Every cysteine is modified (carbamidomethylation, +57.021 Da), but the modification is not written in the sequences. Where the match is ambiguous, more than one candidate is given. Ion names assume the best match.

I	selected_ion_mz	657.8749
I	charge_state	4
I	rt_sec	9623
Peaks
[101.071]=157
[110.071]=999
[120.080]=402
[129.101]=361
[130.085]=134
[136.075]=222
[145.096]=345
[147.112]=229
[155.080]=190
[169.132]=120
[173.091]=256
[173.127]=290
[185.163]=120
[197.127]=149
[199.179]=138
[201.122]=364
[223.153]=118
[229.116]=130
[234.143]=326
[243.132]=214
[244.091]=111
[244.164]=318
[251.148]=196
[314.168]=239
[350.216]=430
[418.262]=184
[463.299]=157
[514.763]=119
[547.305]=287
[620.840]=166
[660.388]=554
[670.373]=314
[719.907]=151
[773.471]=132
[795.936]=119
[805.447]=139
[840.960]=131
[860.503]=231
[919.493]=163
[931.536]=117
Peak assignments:
147.11	y(1) +K
234.14	y(2) +S
418.26	y(4) +AL
547.31	y(5) +E
660.39	y(6) +I
773.47	y(7) +L
860.50	y(8) +S
931.54	y(9) +A
350.22	b(3) +IVH
463.30	b(4) +L
805.45	b(7) +LND
620.84	b(11)^2
670.37	b(12)^2 +V
719.91	b(13)^2 +V
129.10	y(1)-H2O
130.09	y(1)-NH3
201.12	y(4)-NH3^2
919.49	b(18)-H2O^2
185.16	a(2)
223.15	int(HL-CO)
243.13	int(IE)
244.09	int(DQ)
251.15	int(HL)
314.17	int(IEA)
101.07	imm Q
110.07	imm H
Match: IVHLLNDQHLGVVTSAASLIEALSK
Posterior probability: 0.99
Lower-ranked matches: none
Chemical formula: C117H198N32O36
Calculated mass: 2627.4647 Da
Intensity explained: 69%
Cleavages seen: 14 of 24
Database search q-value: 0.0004
Species: Brugia malayi
Residues whose order the peaks leave open: I1-H3, L5-D7, Q8-G11, T14-A16, A22-L23

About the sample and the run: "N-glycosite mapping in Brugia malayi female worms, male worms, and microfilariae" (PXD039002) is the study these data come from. Sampled organism(s): Brugia malayi. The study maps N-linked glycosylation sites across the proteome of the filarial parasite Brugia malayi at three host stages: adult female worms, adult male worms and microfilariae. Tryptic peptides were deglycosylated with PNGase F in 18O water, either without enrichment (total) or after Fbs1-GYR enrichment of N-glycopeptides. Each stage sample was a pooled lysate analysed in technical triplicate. Experimental condition: material: microfilariae; time: microfilariae; treatment: PNGase F deglycosylation in 18O water; extract: total tryptic peptides (no enrichment). Protein digestion was performed with trypsin. Instrument: Q Exactive, HCD.